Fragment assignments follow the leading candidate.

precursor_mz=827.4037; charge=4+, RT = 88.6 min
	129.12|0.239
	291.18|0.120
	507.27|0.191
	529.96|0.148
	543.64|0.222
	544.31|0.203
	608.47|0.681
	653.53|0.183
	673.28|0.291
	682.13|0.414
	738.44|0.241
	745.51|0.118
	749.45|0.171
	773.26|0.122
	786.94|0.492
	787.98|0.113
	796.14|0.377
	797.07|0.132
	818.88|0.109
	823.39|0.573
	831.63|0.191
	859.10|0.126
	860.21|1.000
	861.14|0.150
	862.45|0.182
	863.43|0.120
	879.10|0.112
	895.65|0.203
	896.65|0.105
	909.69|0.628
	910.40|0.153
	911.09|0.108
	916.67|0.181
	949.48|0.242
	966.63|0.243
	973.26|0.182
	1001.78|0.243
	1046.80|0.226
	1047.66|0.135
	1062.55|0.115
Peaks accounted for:
- 291.18: y3
- 507.27: y5
- 862.45: y9
- 1062.55: y11
- 653.53: y13²⁺
- 745.51: y15²⁺
- 859.10: y18²⁺
- 916.67: y19²⁺
- 973.26: y20²⁺
- 1046.80: y21²⁺
- 786.94: y23³⁺
- 879.10: y25³⁺
- 673.28: b6
- 949.48: b8
- 608.47: b10²⁺
- 682.13: b11²⁺
- 738.44: b12²⁺
- 796.14: b13²⁺
- 831.63: b14²⁺
- 860.21: b15²⁺
- 909.69: b16²⁺
- 1001.78: b18²⁺
- 749.45: b20³⁺
- 129.12: y1-H2O
- 863.43: y9 iso1
Suggested sequence: TREGNDLYHEFLDAGVIAKDAEGNAISEGSK
Chance of being right: 99%
Modified residues: none
Molecular formula: C141H220N40O52
Precursor mass error: +1.7 ppm
Explained intensity: 72%
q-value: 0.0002
Observed mass: 3305.586 Da
Stretches of unproven order: T1-D6, L7-Y8, H9-E10, I17-A18, K19-D20, A21-E22, G23-I26, S27-E28, G29-K31

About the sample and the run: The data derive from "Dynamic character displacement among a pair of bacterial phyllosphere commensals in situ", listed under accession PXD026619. Organisms in this study: Rhizobium sp. Leaf68 and Sphingomonas sp. Leaf257. The proteins underwent trypsin digestion. The mass spectrometer used was Orbitrap Fusion, with HCD as the fragmentation method. Expect fragment mass errors of up to 0.5 m/z.